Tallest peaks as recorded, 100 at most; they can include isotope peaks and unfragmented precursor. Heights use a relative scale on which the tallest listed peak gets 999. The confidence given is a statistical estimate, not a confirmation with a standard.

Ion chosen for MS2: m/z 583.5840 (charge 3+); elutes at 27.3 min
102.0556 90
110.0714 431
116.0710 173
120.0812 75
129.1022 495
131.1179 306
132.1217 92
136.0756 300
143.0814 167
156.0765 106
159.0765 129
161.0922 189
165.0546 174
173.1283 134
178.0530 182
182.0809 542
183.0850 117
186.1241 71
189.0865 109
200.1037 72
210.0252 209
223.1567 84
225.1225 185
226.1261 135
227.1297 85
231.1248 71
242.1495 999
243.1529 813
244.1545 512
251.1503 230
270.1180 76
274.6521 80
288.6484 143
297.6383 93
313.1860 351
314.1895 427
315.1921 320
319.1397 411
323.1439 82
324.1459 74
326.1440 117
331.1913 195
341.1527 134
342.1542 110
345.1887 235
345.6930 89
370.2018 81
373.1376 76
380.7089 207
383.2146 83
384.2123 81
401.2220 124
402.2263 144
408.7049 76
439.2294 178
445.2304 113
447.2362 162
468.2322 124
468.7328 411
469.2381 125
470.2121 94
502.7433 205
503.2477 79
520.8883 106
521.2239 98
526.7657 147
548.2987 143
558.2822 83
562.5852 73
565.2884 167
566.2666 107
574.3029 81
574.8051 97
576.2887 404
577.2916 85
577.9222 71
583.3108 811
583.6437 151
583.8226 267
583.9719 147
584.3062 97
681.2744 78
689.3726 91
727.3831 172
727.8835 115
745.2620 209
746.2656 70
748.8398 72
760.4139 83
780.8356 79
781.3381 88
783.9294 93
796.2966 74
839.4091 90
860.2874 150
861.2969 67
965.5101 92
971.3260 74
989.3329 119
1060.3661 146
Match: STHLHLAEDC[+47.9847]M[+15.9949]KHY (0.90)
Modifications: trioxidation on C10 and oxidation on M11 | Theoretical neutral mass: 1747.7294 Da | Mass error: +0.4 ppm | Cleavages seen: 12 of 13 | Source protein: Syntaxin-binding protein 1 (STXBP1, P61764) | Neutral mass: 1747.730 Da | Order taken from the database: S1-T2
Peak labels: 182.0809 -> y1 | 110.0714 -> immonium H | 319.1397 -> y2 | 576.2887 -> b5 | 136.0756 -> immonium Y | 345.1887 -> b6++ | 745.2620 -> y5 | 380.7089 -> b7++ | 502.7433 -> b9++ | 161.0922 -> a2 | 439.2294 -> b4 | 447.2362 -> y3 | 860.2874 -> y6 | 1060.3661 -> y8 | 288.6484 -> b5++ | 989.3329 -> y7 | 183.0850 -> y1 13C | 326.1440 -> b3 | 445.2304 -> b8++ | 189.0865 -> b2 | 520.8883 -> y12+++ | 521.2239 -> y12+++ 13C | 297.6383 -> y4++ | 689.3726 -> b6 | 102.0556 -> immonium E | 345.6930 -> b6++ 13C | 781.3381 -> y12++ 13C | 577.2916 -> b5 13C | 558.2822 -> b5-H2O | 760.4139 -> b7 | 780.8356 -> y12++ | 503.2477 -> b9++ 13C | 373.1376 -> y5++ | 971.3260 -> y7-H2O | 796.2966 -> y6-CH4SO | 746.2656 -> y5 13C | 861.2969 -> y6 13C

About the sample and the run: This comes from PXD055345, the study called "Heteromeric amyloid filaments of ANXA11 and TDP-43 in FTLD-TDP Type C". Sample from Homo sapiens. Recorded for this sample: material: prefrontal cortex, sarkosyl-insoluble filament extract; clinical group: FTLD-TDP type C; extract: sarkosyl-insoluble, chymotrypsin digest; fraction: 1. The proteins underwent chymotrypsin digestion. Fragmentation was carried out by HCD, with Q Exactive Plus as the instrument.